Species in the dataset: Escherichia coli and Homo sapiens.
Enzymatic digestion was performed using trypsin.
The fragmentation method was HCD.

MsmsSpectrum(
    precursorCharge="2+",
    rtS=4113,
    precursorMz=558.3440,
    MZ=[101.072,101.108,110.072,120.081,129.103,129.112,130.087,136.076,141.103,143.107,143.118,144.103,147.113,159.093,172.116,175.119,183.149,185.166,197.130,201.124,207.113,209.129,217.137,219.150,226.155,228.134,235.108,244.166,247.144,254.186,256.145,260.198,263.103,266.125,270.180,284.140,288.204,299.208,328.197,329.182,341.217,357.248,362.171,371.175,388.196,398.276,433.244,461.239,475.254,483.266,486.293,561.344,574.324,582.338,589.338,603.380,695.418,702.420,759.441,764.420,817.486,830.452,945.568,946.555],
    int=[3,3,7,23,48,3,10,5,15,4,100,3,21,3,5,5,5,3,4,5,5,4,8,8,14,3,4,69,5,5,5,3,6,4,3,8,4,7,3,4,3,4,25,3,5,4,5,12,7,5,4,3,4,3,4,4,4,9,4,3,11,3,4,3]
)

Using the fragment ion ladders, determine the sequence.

The precursor is at m/z 558.3440, its charge is 2+, and its neutral mass is 1114.673 Da.

Stepping through the y ions from the C-terminus, beginning from water plus a proton (19.018):
y1 147.113: +128.095 = K
y2 244.166: +97.053 = P
y3 357.248: +113.082 = L/I
y5 603.380: +246.132 = a gap that fits F + V (order open)
y7 817.486: +214.106 = a gap that fits D + V (order open)
y8 945.568: +128.082 = K
What is left from the last y ion to MH+: 170.11 = L/I with the terminal +57.02

Start at 1.007 (a proton) and follow the b series from the N-terminus:
b(n) 299.208: +298.201 = a stretch that the mass alone does not identify
b(n) 398.276: +99.068 = V
b(n) 759.441: +361.165 = a stretch that the mass alone does not identify
Delta mass, final b ion to full peptide (MH+ minus water): 338.23 = a stretch that the mass alone does not identify

Between the cleavages of b 398.276 and y 603.380, by the precursor mass: 115.03 = D

From these steps alone: [Carbamidomethyl]-LKVD<gap 246.132>LPK. Read L as L or I.

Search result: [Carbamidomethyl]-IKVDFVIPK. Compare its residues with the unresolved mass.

Gap 246.132 -> FV (246.137)
Calculated mass 1114.675 Da; observed 1114.673 Da.

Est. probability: 90%
Marked peaks: 101.11: immonium K, 120.08: immonium F, 129.10: y1-H2O, 130.09: y1-NH3, 143.12: a1, 147.11: y1, 219.15: int. FV-CO, 226.16: y2-H2O, 235.11: int. DF-CO, 244.17: y2, 247.14: int. FV, 263.10: int. DF, 299.21: b2, 357.25: y3, 362.17: int. VDF, 398.28: b3, 461.24: int. VDFV, 475.25: int. DFVI, 603.38: y5, 759.44: b6, 817.49: y7, 945.57: y8